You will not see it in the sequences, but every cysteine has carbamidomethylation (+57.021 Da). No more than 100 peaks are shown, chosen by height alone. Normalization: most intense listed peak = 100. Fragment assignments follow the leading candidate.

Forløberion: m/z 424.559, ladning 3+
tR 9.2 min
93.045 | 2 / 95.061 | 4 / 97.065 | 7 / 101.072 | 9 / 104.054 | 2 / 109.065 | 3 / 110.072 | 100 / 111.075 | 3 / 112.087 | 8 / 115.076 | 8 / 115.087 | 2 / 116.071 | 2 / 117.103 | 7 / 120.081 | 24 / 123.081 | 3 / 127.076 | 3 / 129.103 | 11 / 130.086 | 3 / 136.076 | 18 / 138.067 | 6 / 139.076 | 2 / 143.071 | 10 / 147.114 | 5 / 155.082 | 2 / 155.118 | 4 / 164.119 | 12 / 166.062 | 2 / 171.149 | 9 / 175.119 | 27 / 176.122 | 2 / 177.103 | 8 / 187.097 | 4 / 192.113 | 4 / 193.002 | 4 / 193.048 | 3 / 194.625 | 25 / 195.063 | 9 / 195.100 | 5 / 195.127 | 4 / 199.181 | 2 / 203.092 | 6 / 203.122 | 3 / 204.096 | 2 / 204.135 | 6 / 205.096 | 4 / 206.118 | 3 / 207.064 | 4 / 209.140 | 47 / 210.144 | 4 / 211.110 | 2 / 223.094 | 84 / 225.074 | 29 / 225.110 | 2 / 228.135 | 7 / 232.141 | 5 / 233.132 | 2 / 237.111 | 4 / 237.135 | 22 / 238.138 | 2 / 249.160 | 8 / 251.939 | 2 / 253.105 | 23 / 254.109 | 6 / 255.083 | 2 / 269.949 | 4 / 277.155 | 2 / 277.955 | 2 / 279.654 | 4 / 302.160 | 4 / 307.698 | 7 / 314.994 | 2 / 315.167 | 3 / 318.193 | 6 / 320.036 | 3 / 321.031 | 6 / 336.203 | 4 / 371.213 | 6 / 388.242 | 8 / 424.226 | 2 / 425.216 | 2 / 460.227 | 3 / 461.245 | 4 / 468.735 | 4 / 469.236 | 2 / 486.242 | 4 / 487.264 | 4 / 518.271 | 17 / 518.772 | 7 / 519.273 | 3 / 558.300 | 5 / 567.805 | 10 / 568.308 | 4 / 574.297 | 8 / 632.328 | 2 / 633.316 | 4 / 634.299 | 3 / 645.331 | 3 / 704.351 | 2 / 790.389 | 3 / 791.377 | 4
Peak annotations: 175.119 [y1], 388.242 [y3], 194.625 [y3++], 468.735 [y8++], 518.271 [y9++], 567.805 [y10++], 237.135 [b2], 336.203 [b3], 371.213 [y3-NH3], 486.242 [y4-NH3], 632.328 [y5-H2O], 633.316 [y5-NH3], 704.351 [y6-NH3], 790.389 [y7-H2O], 791.377 [y7-NH3], 460.227 [y8-NH3++], 318.193 [b3-H2O], 209.140 [a2], 228.135 [internal VQ], 315.167 [internal VQS], 101.072 [imm Q], 110.072 [imm H], 112.087 [imm R-NH3], 120.081 [imm F], 111.075 [imm H iso1], 176.122 [y1 iso1], 195.127 [y3++ iso1], 210.144 [a2 iso1], 238.138 [b2 iso1], 469.236 [y8++ iso1], 518.772 [y9++ iso1], 519.273 [y9++ iso2], 568.308 [y10++ iso1]
Peptide call: HVVQSAFDGRR (confidence 99%)
Formula: C54H86N20O16
Matched intensity: 47%
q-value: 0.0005
From protein: fructose-bisphosphate aldolase (fbaB, A0A0K2GFX6)
Residues: 237-247
Observed mass: 1270.655 Da
Residues the ladder does not order: Q4-D8, G9-R10

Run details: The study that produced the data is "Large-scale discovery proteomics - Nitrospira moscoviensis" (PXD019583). Organism: Nitrospira moscoviensis. Conditions of this sample: strain: M-1; genome: NZ_CP011801.1; material: cells; medium: NOB mineral salts medium with nitrite; setting: membrane bioreactor, steady state; extract: membrane protein fraction (DDM solubilised). enzyme=trypsin. The instrument in this experiment was Q Exactive.